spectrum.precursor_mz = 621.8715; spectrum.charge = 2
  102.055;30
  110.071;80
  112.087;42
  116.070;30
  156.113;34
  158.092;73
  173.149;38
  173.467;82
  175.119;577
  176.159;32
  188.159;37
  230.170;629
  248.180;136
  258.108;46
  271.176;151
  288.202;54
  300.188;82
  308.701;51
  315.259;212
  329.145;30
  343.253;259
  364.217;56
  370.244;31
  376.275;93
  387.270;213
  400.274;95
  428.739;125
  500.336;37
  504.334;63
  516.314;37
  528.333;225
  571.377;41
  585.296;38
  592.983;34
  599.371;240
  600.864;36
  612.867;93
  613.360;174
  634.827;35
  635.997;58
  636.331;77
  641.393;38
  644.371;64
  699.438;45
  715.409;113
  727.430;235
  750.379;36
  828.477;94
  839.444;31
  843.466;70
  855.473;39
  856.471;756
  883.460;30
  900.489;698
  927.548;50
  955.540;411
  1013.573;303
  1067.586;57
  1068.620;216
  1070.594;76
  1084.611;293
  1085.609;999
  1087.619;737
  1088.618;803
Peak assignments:
y1 +R 175.119
y2 +L 288.202
y3 +V 387.270
y4 +E 516.314
y5 +Q 644.371
y6 +A 715.409
y7 +Q 843.466
y8 +G 900.489
b1 +[+229.1629]-L 343.253
b2 +G 400.274
b3 +Q 528.333
b4 +A 599.371
b5 +Q 727.430
b6 +E 856.471
b7 +V 955.540
b8 +L 1068.620
y1-NH3 158.092
y2-NH3 271.176
y3-NH3 370.244
y8-NH3 883.460
b6-NH3 839.444
a1 315.259
a3 500.336
a4 571.377
a5 699.438
a6 828.477
a7 927.548
precursor-H2O(2+) 612.867
precursor-NH3(2+) 613.360
internal QE 258.108
internal AQE 329.145
imm E 102.055
imm R-NH3 112.087
intact tag 230.170
Leading candidate: [+229.1629]-LGQAQEVLR - 99%
Formula: C51[13C]4H96N15[15N]O16
Explained intensity: 57%
Bonds covered: 8 of 8
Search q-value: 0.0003
Protein match: t-SNARE coiled-coil homology domain-containing protein (CTHT_0048070, G0SAW9)
Position in protein: 218-226
Precursor neutral mass: 1241.728 Da
Stretches of unproven order: none

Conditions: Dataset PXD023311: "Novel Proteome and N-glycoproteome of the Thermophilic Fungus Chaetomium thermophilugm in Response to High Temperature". Sample species: Thermochaetoides thermophila. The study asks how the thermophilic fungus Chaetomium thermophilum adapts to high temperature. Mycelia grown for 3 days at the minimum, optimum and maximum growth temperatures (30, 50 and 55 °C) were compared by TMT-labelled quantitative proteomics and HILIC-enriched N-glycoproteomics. Proteolysis was carried out with trypsin. Data were collected with HCD fragmentation on Q Exactive Plus.